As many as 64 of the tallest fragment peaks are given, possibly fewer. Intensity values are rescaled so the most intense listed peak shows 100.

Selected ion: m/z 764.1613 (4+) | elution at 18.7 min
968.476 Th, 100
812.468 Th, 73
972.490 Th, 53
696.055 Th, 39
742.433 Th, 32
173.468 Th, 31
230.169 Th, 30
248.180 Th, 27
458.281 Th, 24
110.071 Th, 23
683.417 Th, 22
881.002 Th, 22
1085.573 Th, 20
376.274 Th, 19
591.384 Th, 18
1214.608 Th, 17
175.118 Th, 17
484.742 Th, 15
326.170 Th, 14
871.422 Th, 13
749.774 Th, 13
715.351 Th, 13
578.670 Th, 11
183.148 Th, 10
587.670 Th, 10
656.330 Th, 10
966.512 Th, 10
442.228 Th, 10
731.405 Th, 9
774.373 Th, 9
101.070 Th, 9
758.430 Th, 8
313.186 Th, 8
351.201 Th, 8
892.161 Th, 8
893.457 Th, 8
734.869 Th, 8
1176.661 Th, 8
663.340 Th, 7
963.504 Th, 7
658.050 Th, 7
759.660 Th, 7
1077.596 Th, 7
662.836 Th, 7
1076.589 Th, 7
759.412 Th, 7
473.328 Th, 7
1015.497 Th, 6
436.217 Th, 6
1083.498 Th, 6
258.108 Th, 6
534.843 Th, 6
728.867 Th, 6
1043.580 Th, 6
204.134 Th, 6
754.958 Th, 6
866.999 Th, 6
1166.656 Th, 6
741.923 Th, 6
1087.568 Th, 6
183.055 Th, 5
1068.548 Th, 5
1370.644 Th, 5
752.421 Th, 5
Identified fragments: 110.071 -> immonium H; 175.118 -> y1; 230.169 -> whole tag; 326.170 -> PID internal; 436.217 -> y8 2+; 458.281 -> b2; 484.742 -> y9 2+; 534.843 -> b6 2+; 587.670 -> b12 3+; 591.384 -> b7 2+; 696.055 -> b15 3+; 754.958 -> b10 2+; 759.660 -> parent-H2O 4+; 774.373 -> y7; 812.468 -> b11 2+; 871.422 -> y8; 881.002 -> b12 2+; 968.476 -> y9; 1043.580 -> b15 2+; 1083.498 -> y10
ID: [TMT6plex]-LN[Deamidated]GK[TMT6plex]PVLPTEDHPIDPPPNTSAER (0.90)
Modifications: a TMT 6/10/11-plex tag on the N-terminus, deamidation on N2 and a TMT 6/10/11-plex tag on K4 | Calculated monoisotopic mass: 3052.6235 Da | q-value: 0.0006 | Organism: Chaetomium thermophilum | Order taken from the database: L1-N2, G3-V6, P8-E10, P13-I14, P18-E23

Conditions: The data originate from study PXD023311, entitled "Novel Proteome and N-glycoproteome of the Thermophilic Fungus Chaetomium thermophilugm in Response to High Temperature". Origin (species): Thermochaetoides thermophila. Experimental condition: strain: CGMCC 3.17990; material: mycelium; medium: CCM medium; time: 3 days growth; temperature: 30, 50 and 55 °C mixed in one TMT set; fraction: 10. Protease for the digest: trypsin. Note that the data were acquired on Q Exactive Plus with HCD fragmentation.